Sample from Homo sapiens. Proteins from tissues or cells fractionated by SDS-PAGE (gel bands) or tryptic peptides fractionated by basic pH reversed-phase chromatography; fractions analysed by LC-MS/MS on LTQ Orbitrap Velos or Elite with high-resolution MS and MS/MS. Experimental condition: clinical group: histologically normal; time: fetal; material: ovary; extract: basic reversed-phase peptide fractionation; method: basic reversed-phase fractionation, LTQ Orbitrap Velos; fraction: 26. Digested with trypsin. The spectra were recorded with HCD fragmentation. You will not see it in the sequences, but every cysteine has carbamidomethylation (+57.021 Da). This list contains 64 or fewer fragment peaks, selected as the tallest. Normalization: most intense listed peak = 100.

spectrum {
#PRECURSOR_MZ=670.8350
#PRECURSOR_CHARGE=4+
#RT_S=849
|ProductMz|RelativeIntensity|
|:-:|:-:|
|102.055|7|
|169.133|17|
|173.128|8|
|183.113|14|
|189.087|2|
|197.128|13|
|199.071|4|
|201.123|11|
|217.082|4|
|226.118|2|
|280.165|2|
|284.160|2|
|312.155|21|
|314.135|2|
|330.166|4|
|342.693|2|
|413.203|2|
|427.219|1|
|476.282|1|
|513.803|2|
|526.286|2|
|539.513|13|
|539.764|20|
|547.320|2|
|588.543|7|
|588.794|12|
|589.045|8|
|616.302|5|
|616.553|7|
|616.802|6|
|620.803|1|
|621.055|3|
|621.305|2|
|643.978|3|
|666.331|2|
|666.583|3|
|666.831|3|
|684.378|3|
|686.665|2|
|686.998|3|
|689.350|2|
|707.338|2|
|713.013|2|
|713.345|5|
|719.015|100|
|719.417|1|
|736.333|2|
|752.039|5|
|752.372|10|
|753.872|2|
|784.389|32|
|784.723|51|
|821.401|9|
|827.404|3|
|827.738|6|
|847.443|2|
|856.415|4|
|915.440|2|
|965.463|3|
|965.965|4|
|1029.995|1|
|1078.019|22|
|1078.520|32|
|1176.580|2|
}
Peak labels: y18+++ 719.015, y20+++ isotope 784.723, y20+++ 784.389, y18++ isotope 1078.520, y18++ 1078.019, b3-H2O 312.155, int PV-CO 169.133, b2-H2O 183.113, int PV 197.128, y20++++ isotope 588.794, b2 201.123, y19+++ isotope 752.372, a2 173.128, y20++++ 2nd isotope 589.045, imm(E) 102.055, y20++++ 588.543, y21+++ isotope 827.738, y19+++ 752.039, y16++ isotope 965.965, b3 330.166, int SE-H2O 199.071, y22+++ 856.415, int SE 217.082, y21+++ 827.404, y16++ 965.463, y6 684.378, y16+++ 643.978, prec-NH3++++ isotope 666.831, y21++++ isotope 621.055, prec-NH3++++ 666.583, y17+++ isotope 686.998, b5 526.286, int PQ 226.118, y5 547.320, y21++++ 2nd isotope 621.305, int SEP 314.135, int SE-CO 189.087, int SEPV 413.203, y12++ 753.872, y7 847.443, y17+++ 686.665, y6++ 342.693, y11++ 689.350, b4 427.219, y4 476.282, y21++++ 620.803
Proposed peptide: LSEPVPQTNAHESKEWYHASLTR
Confidence in the match: very strong, 99%
Modified residues: none
Error: +2.5 ppm
Source protein: 1-phosphatidylinositol 4,5-bisphosphate phosphodiesterase gamma-1 (PLCG1, P19174)
Measured neutral mass: 2679.311 Da
Stretches of unproven order: T8-H11, S13-W16, S20-R23